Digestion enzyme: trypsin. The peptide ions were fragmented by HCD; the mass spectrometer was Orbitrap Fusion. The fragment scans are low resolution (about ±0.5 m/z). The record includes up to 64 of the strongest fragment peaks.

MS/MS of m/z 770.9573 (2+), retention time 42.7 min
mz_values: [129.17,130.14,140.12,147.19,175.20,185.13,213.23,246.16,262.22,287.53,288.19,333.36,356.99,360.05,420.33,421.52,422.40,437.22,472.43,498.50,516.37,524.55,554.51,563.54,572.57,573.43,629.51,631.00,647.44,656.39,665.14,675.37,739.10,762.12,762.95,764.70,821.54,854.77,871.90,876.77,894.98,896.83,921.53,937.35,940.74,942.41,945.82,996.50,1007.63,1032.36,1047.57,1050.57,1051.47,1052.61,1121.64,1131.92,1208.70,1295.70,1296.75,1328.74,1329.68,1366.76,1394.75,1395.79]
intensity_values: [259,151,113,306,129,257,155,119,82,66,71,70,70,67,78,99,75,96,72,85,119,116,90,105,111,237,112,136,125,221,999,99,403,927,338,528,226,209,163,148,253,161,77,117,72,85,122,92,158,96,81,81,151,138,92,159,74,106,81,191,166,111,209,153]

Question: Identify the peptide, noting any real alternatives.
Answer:
* VIPLRESVLNSSVK - 0.99

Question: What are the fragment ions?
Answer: 129.17 (y1-H2O), 147.19 (y1), 185.13 (a2), 213.23 (b2), 246.16 (y2), 333.36 (y3), 420.33 (y4), 516.37 (y5-H2O), 647.44 (y6), 665.14 (y12++), 762.12 (precursor-H2O++), 1007.63 (b9), 1121.64 (b10), 1208.70 (b11), 1295.70 (b12), 1296.75 (b12 isotope), 1328.74 (y12), 1329.68 (y12 isotope), 1394.75 (b13), 1395.79 (b13 isotope)